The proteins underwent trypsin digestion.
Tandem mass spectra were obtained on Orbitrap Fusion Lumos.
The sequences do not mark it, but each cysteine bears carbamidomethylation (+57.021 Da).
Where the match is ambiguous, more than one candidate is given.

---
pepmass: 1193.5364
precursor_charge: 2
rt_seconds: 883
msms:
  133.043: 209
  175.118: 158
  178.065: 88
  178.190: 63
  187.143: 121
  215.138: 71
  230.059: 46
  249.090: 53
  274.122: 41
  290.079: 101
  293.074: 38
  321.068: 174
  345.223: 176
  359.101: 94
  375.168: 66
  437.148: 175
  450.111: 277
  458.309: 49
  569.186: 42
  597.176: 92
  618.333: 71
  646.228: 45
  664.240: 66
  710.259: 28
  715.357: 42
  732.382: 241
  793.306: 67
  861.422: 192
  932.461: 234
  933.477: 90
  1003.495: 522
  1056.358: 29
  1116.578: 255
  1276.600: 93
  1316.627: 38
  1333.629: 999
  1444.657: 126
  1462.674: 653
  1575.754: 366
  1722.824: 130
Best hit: TLCCEFLEGCIAAENCIGIR
Assignment confidence: 99%
Modifications: only the fixed ones | Theoretical neutral mass: 2385.0585 Da | Precursor error: -0.1 ppm | Backbone bonds with an ion: 16 of 19 | Measured neutral mass: 2385.058 Da
Fragment assignments:
ion	m/z
imm(C(cam))	133.04
y1	175.12
a2	187.14
b2	215.14
int(LC)	274.12
int(CE)	290.08
int(CC-CO)	293.07
int(CC)	321.07
y3	345.22
b3	375.17
int(CEF)	437.15
int(CCE)	450.11
y4	458.31
int(CCEF)	597.18
y5	618.33
b5-H2O	646.23
b5	664.24
y6-NH3	715.36
y6	732.38
y7	861.42
y8	932.46
y9	1003.50
y10	1116.58
y11	1276.60
y12	1333.63
y13-H2O	1444.66
y13	1462.67
y14	1575.75
y15	1722.82